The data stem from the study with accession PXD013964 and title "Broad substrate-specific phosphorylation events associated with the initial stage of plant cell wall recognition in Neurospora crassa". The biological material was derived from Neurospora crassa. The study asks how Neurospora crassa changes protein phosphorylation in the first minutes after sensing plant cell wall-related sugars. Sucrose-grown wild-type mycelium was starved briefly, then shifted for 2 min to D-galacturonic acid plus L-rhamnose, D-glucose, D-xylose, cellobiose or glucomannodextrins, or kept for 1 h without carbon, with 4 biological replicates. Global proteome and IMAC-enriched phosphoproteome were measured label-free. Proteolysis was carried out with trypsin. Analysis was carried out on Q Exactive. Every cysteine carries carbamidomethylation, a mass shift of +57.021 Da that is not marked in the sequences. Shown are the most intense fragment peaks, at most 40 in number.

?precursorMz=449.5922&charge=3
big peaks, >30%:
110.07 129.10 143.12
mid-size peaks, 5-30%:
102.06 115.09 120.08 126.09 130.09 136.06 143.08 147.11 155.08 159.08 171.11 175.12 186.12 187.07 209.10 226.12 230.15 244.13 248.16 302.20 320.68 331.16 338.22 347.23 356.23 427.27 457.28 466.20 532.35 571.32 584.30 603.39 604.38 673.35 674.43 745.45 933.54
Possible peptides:
1. AVDKSTAAAGKVTK (99%)
Modified residues: none | Molecular formula: C57H103N17O20 | Calculated monoisotopic mass: 1345.7565 Da | Precursor error: -1.3 ppm | Explained intensity: 65% | Source protein: Elongation factor 1-alpha (tef-1, Q01372) | Protein positions: 439-452 | Taxon: Neurospora crassa | Precursor neutral mass: 1345.755 Da | Residues whose order the peaks leave open: A1-V2, D3-K4, S5-T6, G10-K11
Peak assignments: 147.11 y(1), 248.16 y(2), 347.23 y(3), 532.35 y(5), 603.39 y(6), 302.20 y(6)²⁺, 674.43 y(7), 745.45 y(8), 933.54 y(10), 171.11 b(2), 673.35 b(7), 129.10 y(1)-H2O, 130.09 y(1)-NH3, 230.15 y(2)-H2O, 584.30 b(6)-H2O, 143.12 a(2), 115.09 internal AA-CO, 143.08 internal AA, 186.12 internal GK, 244.13 internal DK, 331.16 internal DKS, 356.23 internal AGKV